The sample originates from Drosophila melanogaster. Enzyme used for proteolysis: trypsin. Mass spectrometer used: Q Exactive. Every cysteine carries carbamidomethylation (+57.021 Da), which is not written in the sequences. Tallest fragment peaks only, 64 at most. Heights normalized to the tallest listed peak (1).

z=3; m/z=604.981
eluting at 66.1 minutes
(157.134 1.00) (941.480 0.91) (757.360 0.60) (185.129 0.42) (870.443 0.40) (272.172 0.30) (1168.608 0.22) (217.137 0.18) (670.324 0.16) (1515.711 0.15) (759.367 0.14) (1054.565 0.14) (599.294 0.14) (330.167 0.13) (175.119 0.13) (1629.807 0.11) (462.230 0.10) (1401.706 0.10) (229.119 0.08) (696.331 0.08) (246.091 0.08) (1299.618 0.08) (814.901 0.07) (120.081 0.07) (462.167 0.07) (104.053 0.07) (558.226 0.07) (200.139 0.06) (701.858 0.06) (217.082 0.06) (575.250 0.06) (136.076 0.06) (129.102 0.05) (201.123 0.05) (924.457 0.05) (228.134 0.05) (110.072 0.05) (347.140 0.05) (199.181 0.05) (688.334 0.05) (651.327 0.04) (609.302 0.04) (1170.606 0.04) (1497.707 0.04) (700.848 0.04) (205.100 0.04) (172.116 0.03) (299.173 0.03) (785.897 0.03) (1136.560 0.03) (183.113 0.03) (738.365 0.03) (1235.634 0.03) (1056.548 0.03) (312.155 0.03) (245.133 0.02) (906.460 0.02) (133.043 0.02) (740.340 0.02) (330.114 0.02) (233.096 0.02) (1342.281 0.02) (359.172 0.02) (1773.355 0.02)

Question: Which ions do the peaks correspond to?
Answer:
* 104.053 = immonium M
* 110.072 = immonium H
* 157.134 = a2
* 175.119 = y1
* 183.113 = IS-H2O internal
* 185.129 = b2
* 200.139 = NI-CO internal
* 201.123 = IS internal
* 205.100 = TM-CO internal
* 217.082 = DT internal
* 228.134 = NI internal
* 229.119 = LD internal
* 233.096 = TM internal
* 246.091 = MN internal
* 299.173 = NIA internal
* 312.155 = LDT-H2O internal
* 330.167 = LDT internal
* 347.140 = TMN internal
* 359.172 = MNI internal
* 462.167 = DTMN internal
* 462.230 = y4
* 599.294 = y5
* 670.324 = y6
* 700.848 = y13++
* 740.340 = y7-NH3
* 757.360 = y7
* 759.367 = b7
* 814.901 = y15++
* 870.443 = y8
* 924.457 = y9-NH3
* 941.480 = y9
* 1054.565 = y10
* 1168.608 = y11
* 1497.707 = y14-H2O
* 1515.711 = y14

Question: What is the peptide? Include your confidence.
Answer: AILDTMNIAISAHSAER
How sure: high